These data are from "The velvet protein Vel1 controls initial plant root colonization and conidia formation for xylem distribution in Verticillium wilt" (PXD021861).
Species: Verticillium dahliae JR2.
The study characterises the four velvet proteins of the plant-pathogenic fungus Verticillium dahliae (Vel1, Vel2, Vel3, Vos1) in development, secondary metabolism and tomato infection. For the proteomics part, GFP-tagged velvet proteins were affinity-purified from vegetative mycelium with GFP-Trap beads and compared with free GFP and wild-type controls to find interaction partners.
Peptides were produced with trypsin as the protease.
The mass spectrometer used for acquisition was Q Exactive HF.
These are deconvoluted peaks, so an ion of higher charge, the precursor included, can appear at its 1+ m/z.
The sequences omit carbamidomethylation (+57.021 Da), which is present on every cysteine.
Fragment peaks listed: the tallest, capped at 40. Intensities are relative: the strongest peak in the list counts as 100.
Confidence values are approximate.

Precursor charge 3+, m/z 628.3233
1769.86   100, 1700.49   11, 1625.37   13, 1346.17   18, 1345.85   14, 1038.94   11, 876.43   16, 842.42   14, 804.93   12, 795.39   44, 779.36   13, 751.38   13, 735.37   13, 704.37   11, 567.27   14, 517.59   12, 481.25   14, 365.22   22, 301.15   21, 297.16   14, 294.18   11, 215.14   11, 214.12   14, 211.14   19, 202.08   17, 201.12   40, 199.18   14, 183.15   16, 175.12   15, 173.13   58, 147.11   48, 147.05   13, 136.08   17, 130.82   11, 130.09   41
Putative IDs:
#1 ISNVVEVPLVIDSDAFK plus a potassium ion in place of a proton (+37.956 Da), site not determined - 90%
Observed mass: 1881.948 Da
What each peak is:
m/z 130.09: y1-NH3
m/z 147.11: y1
m/z 173.13: a2
m/z 183.15: internal-PL-CO
m/z 201.12: b2
m/z 202.08: internal-SN
m/z 211.14: internal-PL
m/z 214.12: internal-NV
m/z 294.18: y2
m/z 297.16: b3-H2O
m/z 301.15: internal-SNV
m/z 365.22: y3
m/z 567.27: y5
m/z 735.37: y13^2
m/z 751.38: a7
m/z 779.36: b7
m/z 795.39: y7
m/z 876.43: b8
m/z 1769.86: y16